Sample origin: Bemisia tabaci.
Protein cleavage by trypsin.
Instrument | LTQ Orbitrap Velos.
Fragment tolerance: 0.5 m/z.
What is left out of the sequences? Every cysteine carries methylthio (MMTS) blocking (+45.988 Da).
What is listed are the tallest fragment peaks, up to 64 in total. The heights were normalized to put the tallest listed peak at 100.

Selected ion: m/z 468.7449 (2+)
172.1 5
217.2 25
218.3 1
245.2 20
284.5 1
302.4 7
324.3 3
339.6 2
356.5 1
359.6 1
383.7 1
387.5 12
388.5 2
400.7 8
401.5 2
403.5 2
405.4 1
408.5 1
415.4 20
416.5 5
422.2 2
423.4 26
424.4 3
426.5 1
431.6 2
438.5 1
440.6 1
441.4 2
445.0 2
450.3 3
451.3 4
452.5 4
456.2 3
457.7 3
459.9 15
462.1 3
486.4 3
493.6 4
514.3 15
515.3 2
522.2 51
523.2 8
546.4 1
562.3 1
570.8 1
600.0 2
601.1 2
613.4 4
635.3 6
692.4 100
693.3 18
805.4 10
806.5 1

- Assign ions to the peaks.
  522.2  y4
635.3  y5
692.4  y6
805.4  y7
245.2  b2
415.4  b4
514.3  b5
613.4  b6
217.2  a2
486.4  a5
459.9  p-H2O^2
416.5  b4 iso1
515.3  b5 iso1
523.2  y4 iso1
693.3  y6 iso1
806.5  y7 iso1

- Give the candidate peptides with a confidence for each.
  MLGLVVCR
Estimated confidence: 99%

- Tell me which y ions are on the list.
  y4, y5, y6 and y7.

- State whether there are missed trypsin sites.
  Missed sites: 0.

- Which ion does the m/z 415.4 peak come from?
  mz=415.4; ion=b4; description=the first 4 residues (MLGL), charge 1+